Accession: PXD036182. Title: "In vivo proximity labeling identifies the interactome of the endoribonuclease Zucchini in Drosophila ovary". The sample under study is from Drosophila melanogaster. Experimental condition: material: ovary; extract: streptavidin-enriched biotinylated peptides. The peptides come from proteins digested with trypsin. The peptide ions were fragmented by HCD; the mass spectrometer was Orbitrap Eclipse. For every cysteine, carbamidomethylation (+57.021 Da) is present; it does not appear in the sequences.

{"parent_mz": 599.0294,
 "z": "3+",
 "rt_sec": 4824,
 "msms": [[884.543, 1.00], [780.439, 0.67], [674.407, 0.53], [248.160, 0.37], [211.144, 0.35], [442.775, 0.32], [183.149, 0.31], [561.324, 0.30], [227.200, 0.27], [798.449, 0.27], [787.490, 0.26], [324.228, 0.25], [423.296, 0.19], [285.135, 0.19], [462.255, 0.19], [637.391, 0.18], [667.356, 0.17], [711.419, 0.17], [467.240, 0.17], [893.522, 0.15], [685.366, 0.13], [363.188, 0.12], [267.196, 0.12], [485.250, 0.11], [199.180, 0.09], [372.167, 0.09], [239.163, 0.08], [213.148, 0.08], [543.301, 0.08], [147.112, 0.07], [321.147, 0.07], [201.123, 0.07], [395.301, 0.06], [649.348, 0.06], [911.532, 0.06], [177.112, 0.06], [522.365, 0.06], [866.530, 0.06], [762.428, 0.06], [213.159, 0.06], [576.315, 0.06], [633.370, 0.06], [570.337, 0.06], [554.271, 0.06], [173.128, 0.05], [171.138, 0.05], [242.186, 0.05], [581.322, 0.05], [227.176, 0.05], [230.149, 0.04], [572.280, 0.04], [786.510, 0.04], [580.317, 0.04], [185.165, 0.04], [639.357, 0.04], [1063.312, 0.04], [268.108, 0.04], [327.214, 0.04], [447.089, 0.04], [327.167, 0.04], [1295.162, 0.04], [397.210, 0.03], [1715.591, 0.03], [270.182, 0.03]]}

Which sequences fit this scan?
FHSILISIPLLVVDTK (almost certain, 99%)

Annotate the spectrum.
147.112 y(1), 173.128 int(SI-CO), 183.149 int(IP-CO), 185.165 int(LV-CO), 199.180 int(IL-CO), 201.123 int(SI), 211.144 int(IP), 213.159 int(LV), 227.176 int(IL), 230.149 y(2)-H2O, 248.160 y(2), 285.135 b(2), 324.228 int(IPL), 363.188 y(3), 372.167 b(3), 423.296 int(PLLV), 442.775 y(8)++, 462.255 y(4), 467.240 b(4)-H2O, 485.250 b(4), 522.365 int(PLLVV), 561.324 y(5), 580.317 b(5)-H2O, 637.391 int(PLLVVD), 674.407 y(6), 711.419 b(6), 780.439 b(7)-H2O, 787.490 y(7), 798.449 b(7), 866.530 y(8)-H2O, 884.543 y(8), 893.522 b(8)-H2O, 911.532 b(8)

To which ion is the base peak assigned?
The peak at m/z 884.543 comes from y(8), that is, the last 8 residues (PLLVVDTK), charge 1+.